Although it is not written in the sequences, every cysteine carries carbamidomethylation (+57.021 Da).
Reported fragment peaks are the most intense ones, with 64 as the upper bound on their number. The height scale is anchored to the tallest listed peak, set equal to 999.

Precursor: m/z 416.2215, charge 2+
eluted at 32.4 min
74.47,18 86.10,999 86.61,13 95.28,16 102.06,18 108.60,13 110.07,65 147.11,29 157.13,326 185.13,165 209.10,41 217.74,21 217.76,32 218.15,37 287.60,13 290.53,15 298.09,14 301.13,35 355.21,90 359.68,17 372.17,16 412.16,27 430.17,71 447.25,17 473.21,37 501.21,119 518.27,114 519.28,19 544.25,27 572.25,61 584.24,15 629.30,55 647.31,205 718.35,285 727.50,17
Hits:
1. LAEYHAK (prob. 99%)
Mods: none | Formula: C38H58N10O11 | Monoisotopic mass: 830.4287 Da | Explained intensity: 89% | Bond coverage: 6 of 6 | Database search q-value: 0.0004
Explained peaks:
- 86.10: imm(L/I)
- 102.06: imm(E)
- 110.07: imm(H)
- 147.11: y1
- 157.13: a2
- 185.13: b2
- 209.10: HA internal
- 218.15: y2
- 301.13: YH internal
- 355.21: y3
- 359.68: y6++
- 372.17: YHA internal
- 412.16: EYH-H2O internal
- 430.17: EYH internal
- 501.21: AEYH internal
- 518.27: y4
- 629.30: y5-H2O
- 647.31: y5
- 718.35: y6

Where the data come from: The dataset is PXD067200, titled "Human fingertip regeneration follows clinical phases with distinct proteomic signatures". Species of origin: Homo sapiens. Recorded for this sample: material: wound fluid; clinical group: fingertip amputation wound; treatment: silicone finger cap. Protease for the digest: trypsin. The peptides were measured on Q Exactive HF.